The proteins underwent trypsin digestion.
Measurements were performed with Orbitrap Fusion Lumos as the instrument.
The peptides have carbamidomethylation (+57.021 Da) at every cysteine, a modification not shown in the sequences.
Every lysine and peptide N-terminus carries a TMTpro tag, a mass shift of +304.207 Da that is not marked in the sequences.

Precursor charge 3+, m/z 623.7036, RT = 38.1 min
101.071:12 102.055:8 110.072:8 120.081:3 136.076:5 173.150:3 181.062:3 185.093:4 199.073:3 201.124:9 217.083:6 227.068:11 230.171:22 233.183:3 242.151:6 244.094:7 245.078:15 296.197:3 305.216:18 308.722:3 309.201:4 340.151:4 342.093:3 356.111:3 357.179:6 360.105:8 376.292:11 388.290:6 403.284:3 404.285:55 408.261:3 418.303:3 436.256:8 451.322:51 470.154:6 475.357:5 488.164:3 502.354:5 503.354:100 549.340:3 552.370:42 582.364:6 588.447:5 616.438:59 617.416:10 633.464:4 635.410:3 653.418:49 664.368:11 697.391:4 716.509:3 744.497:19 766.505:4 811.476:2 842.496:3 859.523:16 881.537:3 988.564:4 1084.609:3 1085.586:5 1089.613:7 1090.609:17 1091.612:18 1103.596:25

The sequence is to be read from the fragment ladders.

Neutral mass 1868.089 Da (precursor m/z 623.7036, 3+).

Start at 19.018 (water plus a proton) and follow the y series from the C-terminus:
y1 451.322: +432.304 = K(+304.21)
y2 552.370: +101.048 = T
y3 653.418: +101.048 = T
y4 766.505: +113.087 = L/I
y5 881.537: +115.032 = D
Gap from the last y ion to MH+: 987.56 = an open gap

b ladder, starting at 1.007 for a proton, read from the N-terminus:
b1 404.285: +403.278 = V with the terminal +304.21
b2 503.354: +99.069 = V
b3 616.438: +113.084 = L/I
b4 744.497: +128.059 = Q
b5 859.523: +115.026 = D
b6 988.564: +129.041 = E
b7 1103.596: +115.032 = D

Sequence matched: VVLQDEDITTK (theoretical mass 1868.075 Da). The mass differences alone cannot distinguish L from I.

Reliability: 99%
Explained peaks:
101.071 → Q immonium
102.055 → E immonium
217.083 → internal DE-28
227.068 → internal DE-18
242.151 → internal LQ
244.094 → internal QD
245.078 → internal DE
305.216 → intact tag
342.093 → internal DED-18
357.179 → internal LQD
360.105 → internal DED
376.292 → a_1
404.285 → b_1
451.322 → y_1
475.357 → a_2
488.164 → internal QDED
503.354 → b_2
552.370 → y_2
588.447 → a_3
616.438 → b_3
635.410 → y_3-18
653.418 → y_3
744.497 → b_4
766.505 → y_4
842.496 → b_5-17
859.523 → b_5
881.537 → y_5
988.564 → b_6
1085.586 → b_7-18
1103.596 → b_7